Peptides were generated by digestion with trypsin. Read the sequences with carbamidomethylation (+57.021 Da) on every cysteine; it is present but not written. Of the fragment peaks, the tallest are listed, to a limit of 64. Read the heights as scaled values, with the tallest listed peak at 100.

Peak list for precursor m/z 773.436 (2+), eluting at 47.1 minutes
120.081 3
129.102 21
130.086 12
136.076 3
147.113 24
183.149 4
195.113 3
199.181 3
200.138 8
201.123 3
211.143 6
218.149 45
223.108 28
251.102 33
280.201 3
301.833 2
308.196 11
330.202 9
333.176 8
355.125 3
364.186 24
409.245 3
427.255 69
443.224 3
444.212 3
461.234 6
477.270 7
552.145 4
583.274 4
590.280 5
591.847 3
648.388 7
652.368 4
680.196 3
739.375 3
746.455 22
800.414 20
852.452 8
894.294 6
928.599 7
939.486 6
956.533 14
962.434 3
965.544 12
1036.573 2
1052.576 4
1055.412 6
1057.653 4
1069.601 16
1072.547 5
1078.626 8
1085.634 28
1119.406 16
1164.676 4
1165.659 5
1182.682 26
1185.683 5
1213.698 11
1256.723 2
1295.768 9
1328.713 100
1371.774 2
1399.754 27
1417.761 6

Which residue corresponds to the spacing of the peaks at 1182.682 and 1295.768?
Gap 113.086: leucine or isoleucine (L/I), residue mass 113.084.

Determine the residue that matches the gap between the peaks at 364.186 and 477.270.
A residue mass of 113.084, that of leucine or isoleucine (L/I), matches the observed gap of 113.084.

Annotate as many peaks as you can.
147.11 = y1, 218.15 = y2, 333.18 = y3, 461.23 = y4, 590.28 = y5, 800.41 = y7, 1069.60 = y9, 1182.68 = y10, 591.85 = y10++, 1295.77 = y11, 648.39 = y11++, 251.10 = b2, 364.19 = b3, 477.27 = b4, 746.46 = b6, 1085.63 = b9, 1213.70 = b10, 1328.71 = b11, 1399.75 = b12, 129.10 = y1-H2O, 130.09 = y1-NH3, 200.14 = y2-H2O, 201.12 = y2-NH3, 443.22 = y4-H2O, 444.21 = y4-NH3, 939.49 = y8-NH3, 1052.58 = y9-NH3, 1164.68 = y10-H2O, 1165.66 = y10-NH3, 223.11 = a2, 183.15 = internal PI-CO, 211.14 = internal PI, 583.27 = internal PIEQD, 136.08 = Y immonium

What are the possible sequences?
SYILLRPIEQDAK [0.99]